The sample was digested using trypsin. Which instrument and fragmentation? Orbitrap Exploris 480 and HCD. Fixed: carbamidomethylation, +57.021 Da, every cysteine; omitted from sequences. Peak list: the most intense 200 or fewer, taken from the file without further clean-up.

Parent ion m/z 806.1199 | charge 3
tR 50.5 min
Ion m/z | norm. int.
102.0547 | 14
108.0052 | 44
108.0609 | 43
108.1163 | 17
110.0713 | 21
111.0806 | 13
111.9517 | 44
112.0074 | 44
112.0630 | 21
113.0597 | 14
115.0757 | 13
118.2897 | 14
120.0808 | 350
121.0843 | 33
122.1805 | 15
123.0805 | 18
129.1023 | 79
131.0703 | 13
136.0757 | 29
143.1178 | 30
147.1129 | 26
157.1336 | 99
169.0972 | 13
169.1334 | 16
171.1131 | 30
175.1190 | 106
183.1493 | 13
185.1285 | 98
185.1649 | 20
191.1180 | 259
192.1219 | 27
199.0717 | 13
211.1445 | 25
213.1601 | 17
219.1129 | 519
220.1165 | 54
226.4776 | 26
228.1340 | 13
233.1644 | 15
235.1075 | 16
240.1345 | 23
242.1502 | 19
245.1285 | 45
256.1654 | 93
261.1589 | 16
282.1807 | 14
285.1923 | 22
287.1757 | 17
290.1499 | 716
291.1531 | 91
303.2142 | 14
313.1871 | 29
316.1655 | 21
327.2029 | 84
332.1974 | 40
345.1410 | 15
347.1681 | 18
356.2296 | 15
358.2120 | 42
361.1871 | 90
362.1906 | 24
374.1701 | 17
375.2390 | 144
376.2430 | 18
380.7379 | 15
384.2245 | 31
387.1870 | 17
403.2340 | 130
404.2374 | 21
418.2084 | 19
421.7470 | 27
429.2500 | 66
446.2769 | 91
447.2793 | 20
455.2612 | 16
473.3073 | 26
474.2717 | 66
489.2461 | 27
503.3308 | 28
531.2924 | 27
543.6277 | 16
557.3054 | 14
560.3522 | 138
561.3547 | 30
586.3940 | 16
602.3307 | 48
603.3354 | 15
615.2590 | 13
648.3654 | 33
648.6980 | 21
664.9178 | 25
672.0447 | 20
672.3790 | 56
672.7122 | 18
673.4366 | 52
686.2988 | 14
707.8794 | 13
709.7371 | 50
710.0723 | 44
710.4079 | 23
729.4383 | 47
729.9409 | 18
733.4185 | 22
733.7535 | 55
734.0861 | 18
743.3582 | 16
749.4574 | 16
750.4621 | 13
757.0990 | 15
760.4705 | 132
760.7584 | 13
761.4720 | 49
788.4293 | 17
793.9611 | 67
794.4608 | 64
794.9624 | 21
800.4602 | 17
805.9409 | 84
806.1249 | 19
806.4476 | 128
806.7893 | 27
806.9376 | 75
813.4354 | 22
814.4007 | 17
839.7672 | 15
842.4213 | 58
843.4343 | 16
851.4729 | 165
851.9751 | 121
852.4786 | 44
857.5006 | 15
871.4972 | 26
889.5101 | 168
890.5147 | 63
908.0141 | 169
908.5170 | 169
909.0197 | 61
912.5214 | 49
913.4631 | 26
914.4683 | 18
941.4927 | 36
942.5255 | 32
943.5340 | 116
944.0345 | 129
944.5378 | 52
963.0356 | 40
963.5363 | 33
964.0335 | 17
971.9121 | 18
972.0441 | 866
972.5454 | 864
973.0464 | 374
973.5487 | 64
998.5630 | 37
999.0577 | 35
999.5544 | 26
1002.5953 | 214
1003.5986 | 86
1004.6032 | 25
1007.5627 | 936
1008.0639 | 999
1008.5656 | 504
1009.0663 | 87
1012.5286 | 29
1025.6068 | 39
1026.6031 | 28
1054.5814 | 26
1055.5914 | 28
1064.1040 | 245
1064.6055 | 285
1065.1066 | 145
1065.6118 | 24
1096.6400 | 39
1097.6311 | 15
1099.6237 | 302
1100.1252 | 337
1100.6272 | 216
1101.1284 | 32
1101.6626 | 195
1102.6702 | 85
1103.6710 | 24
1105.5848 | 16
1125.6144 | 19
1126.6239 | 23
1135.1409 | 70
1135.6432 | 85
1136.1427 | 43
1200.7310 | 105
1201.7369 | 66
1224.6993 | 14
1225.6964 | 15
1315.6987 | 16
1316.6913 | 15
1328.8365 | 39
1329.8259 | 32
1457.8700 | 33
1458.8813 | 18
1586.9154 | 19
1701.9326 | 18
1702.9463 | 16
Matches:
#1 FAALAGAIDEEKVVLESLGSIKR - near certain, 99%
Explained intensity: 84%
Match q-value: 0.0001
Precursor neutral mass: 2415.338 Da
Annotated peaks: 102.05 [Imm-E], 120.08 [Imm-F], 121.08 [Imm-F isotope], 143.12 [internal-LG-CO], 157.13 [internal-AL-CO], 171.11 [internal-LG], 175.12 [y1], 185.13 [internal-AL], 185.16 [internal-VL-CO], 191.12 [a2], 192.12 [a2 isotope], 213.16 [internal-VL], 219.11 [b2], 220.12 [b2 isotope], 242.15 [internal-LAG], 256.17 [internal-AAL], 290.15 [b3], 291.15 [b3 isotope], 303.21 [y2], 313.19 [internal-ALAG], 327.20 [internal-AALA], 375.24 [a4], 376.24 [a4 isotope], 380.74 [y7^2+], 387.19 [internal-EEK], 403.23 [b4], 404.24 [b4 isotope], 446.28 [a5], 447.28 [a5 isotope], 474.27 [b5], 503.33 [y4], 531.29 [b6], 560.35 [y5], 561.35 [y5 isotope], 602.33 [b7], 603.34 [b7 isotope], 664.92 [y12^2+], 673.44 [y6], 707.88 [b14^2+], 709.74 [y20^3+], 710.07 [y20^3+ isotope], 710.41 [y20^3+ 2nd isotope], 729.44 [y13^2+], 729.94 [y13^2+ isotope], 733.42 [y21^3+], 733.75 [y21^3+ isotope], 734.09 [y21^3+ 2nd isotope], 757.10 [y22^3+], 760.47 [y7], 761.47 [y7 isotope], 793.96 [y14^2+], 794.46 [y14^2+ isotope], 794.96 [y14^2+ 2nd isotope], 806.12 [prec^3+], 851.47 [y15^2+], 851.98 [y15^2+ isotope], 852.48 [y15^2+ 2nd isotope], 871.50 [y8-H2O], 889.51 [y8], 890.51 [y8 isotope], 908.01 [y16^2+], 908.52 [y16^2+ isotope], 909.02 [y16^2+ 2nd isotope], 943.53 [y17^2+], 944.03 [y17^2+ isotope], 944.54 [y17^2+ 2nd isotope], 963.04 [y18-H2O^2+], 963.54 [y18-H2O^2+ isotope], 964.03 [y18-H2O^2+ 2nd isotope], 972.04 [y18^2+], 972.55 [y18^2+ isotope], 973.05 [y18^2+ 2nd isotope], 973.55 [y18^2+ 3rd isotope], 998.56 [y19-H2O^2+], 999.06 [y19-H2O^2+ isotope], 999.55 [y19-H2O^2+ 2nd isotope], 1002.60 [y9], 1003.60 [y9 isotope], 1004.60 [y9 2nd isotope], 1007.56 [y19^2+], 1008.06 [y19^2+ isotope], 1008.57 [y19^2+ 2nd isotope], 1009.07 [y19^2+ 3rd isotope], 1055.59 [y20-NH3^2+], 1064.10 [y20^2+], 1064.61 [y20^2+ isotope], 1065.11 [y20^2+ 2nd isotope], 1065.61 [y20^2+ 3rd isotope], 1099.62 [y21^2+], 1100.13 [y21^2+ isotope], 1100.63 [y21^2+ 2nd isotope], 1101.13 [y21^2+ 3rd isotope], 1101.66 [y10], 1102.67 [y10 isotope], 1103.67 [y10 2nd isotope], 1126.62 [y22-NH3^2+], 1135.14 [y22^2+], 1135.64 [y22^2+ isotope], 1136.14 [y22^2+ 2nd isotope], 1200.73 [y11], 1201.74 [y11 isotope], 1315.70 [b13], 1316.69 [b13 isotope], 1328.84 [y12], 1457.87 [y13], 1458.88 [y13 isotope], 1586.92 [y14], 1701.93 [y15], 1702.95 [y15 isotope]